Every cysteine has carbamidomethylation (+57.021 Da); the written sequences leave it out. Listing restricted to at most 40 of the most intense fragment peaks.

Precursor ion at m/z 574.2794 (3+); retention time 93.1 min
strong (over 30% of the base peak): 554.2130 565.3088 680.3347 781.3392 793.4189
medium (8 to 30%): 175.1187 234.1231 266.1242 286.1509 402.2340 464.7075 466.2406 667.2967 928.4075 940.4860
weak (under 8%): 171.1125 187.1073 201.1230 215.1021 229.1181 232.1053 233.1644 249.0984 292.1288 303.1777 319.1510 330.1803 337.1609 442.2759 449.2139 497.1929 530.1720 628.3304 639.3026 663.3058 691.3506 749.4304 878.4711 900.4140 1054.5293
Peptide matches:
- HQACGLNFIDVYQR - 99%
PTMs: only the fixed ones | Molecular formula: C75H113N23O22S | Precursor error: +0.7 ppm | Intensity explained: 88% | Source protein: Quinone oxidoreductase, putative (SPO0232, Q5LX26) | Protein's organism: Ruegeria pomeroyi | Measured neutral mass: 1719.816 Da | Residues the ladder does not order: H1-Q2
Peak labels: 171.1125: int GL, 175.1187: y(1), 187.1073: int DV-CO, 201.1230: int ID-CO, 215.1021: int DV, 229.1181: int ID, 249.0984: b(4)++, 266.1242: b(2), 286.1509: y(2)-NH3, 292.1288: int YQ, 303.1777: y(2), 319.1510: b(3)-H2O, 337.1609: b(3), 449.2139: y(3)-NH3, 464.7075: b(8)++, 466.2406: y(3), 497.1929: b(4), 554.2130: b(5), 565.3088: y(4), 639.3026: a(6), 663.3058: y(5)-NH3, 667.2967: b(6), 680.3347: y(5), 781.3392: b(7), 793.4189: y(6), 900.4140: a(8), 928.4075: b(8), 940.4860: y(7), 1054.5293: y(8)

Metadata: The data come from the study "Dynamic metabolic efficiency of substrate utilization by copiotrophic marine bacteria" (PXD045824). Organisms in this study: Alteromonas macleodii and Ruegeria pomeroyi DSS-3. Recorded for this sample: strain: DSS-3; material: cells; medium: acetate. The proteins underwent trypsin digestion. Instrument | Orbitrap Fusion.